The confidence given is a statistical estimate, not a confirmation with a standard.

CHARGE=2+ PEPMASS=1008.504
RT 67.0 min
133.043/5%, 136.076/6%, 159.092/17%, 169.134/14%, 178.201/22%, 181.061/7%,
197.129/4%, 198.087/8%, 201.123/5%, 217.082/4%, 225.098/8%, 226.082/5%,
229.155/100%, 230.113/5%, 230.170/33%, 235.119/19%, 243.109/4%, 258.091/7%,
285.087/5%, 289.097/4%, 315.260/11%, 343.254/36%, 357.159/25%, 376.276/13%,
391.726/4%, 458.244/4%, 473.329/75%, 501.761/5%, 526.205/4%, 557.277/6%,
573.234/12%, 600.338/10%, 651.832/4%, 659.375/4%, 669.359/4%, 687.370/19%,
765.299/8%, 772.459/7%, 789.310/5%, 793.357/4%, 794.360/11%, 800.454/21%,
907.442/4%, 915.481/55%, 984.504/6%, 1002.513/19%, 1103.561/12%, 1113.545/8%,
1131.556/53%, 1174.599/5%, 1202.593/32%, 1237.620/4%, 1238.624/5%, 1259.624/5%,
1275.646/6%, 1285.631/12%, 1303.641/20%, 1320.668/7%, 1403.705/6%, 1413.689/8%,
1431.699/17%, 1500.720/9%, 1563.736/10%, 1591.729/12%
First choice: (tmt)-LPC(cam)SLDSEATQC(cam)PVPL, 0.99
Molecular formula: C83[13C]4H143N20[15N]O29S2 | Share of listed intensity explained: 69% | Backbone bonds with an ion: 12 of 15 | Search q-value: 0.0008 | Observed mass: 2014.993 Da | Specificity: one end was not made by the enzyme
Explained peaks: [(229.16, "y_2"), (343.25, "b_1"), (600.34, "b_3"), (687.37, "b_4"), (800.45, "b_5"), (915.48, "b_6"), (1002.51, "b_7"), (1131.56, "b_8"), (1202.59, "b_9"), (1303.64, "b_10"), (1431.70, "b_11"), (1591.73, "b_12"), (669.36, "b_4-H2O"), (984.50, "b_7-H2O"), (1113.55, "b_8-H2O"), (1285.63, "b_10-H2O"), (1413.69, "b_11-H2O"), (315.26, "a_1"), (659.38, "a_4"), (772.46, "a_5"), (1103.56, "a_8"), (1174.60, "a_9"), (1275.65, "a_10"), (1403.71, "a_11"), (1563.74, "a_12"), (169.13, "internal-PV-CO"), (197.13, "internal-PV"), (201.12, "internal-SL"), (217.08, "internal-SE"), (230.11, "internal-TQ"), (258.09, "internal-PC(cam)"), (289.10, "internal-QC(cam)"), (357.16, "internal-C(cam)PV"), (573.23, "internal-PC(cam)SLD"), (133.04, "Imm-C(cam)"), (230.17, "intact tag")]

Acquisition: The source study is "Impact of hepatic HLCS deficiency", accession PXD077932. Organism of origin: Mus musculus. Sample details: run type: fraction series; material: liver; genotype: Hlcs floxed; time: 24 h fasted; tmt mix: eGFP-injected control and iCre-injected Hlcs liver knockout; fraction: 13. Protease used: trypsin. Instrument: Orbitrap Fusion Lumos; fragmentation: HCD.